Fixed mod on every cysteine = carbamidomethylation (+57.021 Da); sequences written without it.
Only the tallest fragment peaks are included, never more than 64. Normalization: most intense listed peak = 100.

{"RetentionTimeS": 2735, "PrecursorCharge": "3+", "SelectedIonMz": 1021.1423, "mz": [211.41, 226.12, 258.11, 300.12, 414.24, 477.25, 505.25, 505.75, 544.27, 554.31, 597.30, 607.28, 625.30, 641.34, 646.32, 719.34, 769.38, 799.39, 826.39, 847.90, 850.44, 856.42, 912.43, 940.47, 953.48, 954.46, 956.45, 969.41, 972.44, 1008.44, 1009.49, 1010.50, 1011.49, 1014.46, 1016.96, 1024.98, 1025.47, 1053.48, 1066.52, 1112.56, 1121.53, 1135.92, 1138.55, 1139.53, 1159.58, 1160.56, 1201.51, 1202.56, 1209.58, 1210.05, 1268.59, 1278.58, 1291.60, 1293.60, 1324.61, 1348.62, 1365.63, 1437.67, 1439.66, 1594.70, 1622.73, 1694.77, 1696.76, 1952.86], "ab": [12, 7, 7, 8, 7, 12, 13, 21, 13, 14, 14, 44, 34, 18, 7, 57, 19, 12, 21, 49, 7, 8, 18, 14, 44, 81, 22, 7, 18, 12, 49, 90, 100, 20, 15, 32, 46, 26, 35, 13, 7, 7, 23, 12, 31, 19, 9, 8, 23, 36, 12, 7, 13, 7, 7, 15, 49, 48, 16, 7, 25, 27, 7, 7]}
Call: GHRGFSGLQGP(ox)P(ox)GSP(ox)GSP(ox)GEQGPSGASGPAGPR
Assignment confidence: speculative, 25%
Runners-up: GH(ox)RGFSGLQGPP(ox)GSP(ox)GSP(ox)GEQGPSGASGPAGPR (speculative, 10%)
Too few site-determining ions to place the modification firmly.
What each peak is for the leading candidate: y12 at 1010.50; y16++ at 719.34; y19++ at 847.90; y16 at 1437.67; y11 at 953.48; b6-NH3 at 625.30; y19 at 1694.77; y13 at 1138.55; y31+++ at 956.45; y12++ at 505.75; y7 at 641.34; b9 at 940.47; y6 at 554.31; y11++ at 477.25; y10 at 856.42; y15 at 1324.61; internal-GPA at 226.12; y13-NH3 at 1121.53; internal-P(ox)GS at 258.11

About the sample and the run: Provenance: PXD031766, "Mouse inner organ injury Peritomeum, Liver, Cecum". The biological source of the sample is Mus musculus. Recorded for this sample: strain: C57BL/6J; genotype: wild type; material: peritoneum; site: original labeled patch; treatment: surface matrix labeling with NHS-biotin and distant injury; time: 24 hours post injury; extract: streptavidin pulldown of biotin-labeled matrix. Cleaved with trypsin. Setup: Q Exactive HF, HCD.